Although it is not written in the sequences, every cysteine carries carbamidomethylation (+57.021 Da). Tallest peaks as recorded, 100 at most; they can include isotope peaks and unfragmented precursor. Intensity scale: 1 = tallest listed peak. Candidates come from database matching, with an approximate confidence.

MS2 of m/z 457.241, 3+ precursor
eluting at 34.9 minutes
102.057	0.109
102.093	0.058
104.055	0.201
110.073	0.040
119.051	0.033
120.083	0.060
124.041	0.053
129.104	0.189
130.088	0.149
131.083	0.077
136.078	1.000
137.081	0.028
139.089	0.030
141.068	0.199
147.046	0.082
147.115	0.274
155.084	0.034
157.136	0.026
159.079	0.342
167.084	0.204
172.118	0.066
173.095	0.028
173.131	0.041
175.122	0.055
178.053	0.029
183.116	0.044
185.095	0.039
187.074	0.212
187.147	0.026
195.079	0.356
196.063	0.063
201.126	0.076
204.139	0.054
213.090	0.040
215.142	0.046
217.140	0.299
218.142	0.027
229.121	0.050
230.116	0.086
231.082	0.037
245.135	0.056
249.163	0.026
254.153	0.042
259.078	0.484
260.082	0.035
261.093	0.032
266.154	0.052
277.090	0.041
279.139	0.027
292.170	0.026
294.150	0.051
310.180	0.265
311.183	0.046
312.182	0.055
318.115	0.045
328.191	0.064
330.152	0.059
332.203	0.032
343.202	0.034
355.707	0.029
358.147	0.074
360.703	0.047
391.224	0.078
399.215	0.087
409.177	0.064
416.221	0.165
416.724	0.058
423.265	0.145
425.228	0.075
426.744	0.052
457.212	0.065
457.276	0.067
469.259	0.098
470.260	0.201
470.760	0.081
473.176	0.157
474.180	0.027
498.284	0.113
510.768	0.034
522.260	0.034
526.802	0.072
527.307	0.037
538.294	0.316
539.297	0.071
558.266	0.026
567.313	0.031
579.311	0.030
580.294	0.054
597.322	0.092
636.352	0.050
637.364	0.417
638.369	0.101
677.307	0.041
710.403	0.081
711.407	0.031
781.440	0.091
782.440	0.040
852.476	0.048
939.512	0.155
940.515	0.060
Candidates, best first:
  GEMISAAIQHQGK (confidence 99%)
Bonds covered: 10 of 12
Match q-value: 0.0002
Organism: Carnobacterium maltaromaticum
Peak labels: y1 147.115; y2 204.139; y4 469.259; y5 597.322; y6 710.403; y6^2 355.707; y7 781.440; y7^2 391.224; y8 852.476; y8^2 426.744; y9 939.512; y9^2 470.260; y10^2 526.802; b2 187.074; b3 318.115; y1-H2O 129.104; y1-NH3 130.088; y5-NH3 580.294; a2 159.079; internal SAA 230.116; internal ISAA 343.202; immonium E 102.057; immonium M 104.055; immonium H 110.073; y9^2 M+1 470.760; y10^2 M+1 527.307; y6 M+1 711.407; y7 M+1 782.440; y9 M+1 940.515

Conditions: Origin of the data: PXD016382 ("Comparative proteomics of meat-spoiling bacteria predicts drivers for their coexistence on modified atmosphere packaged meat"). Recorded for this sample: material: bacterial cells; medium: meat simulation medium; time: exponential growth phase. For digestion, trypsin was used. Fragment spectra were generated by HCD and measured on Q Exactive HF-X.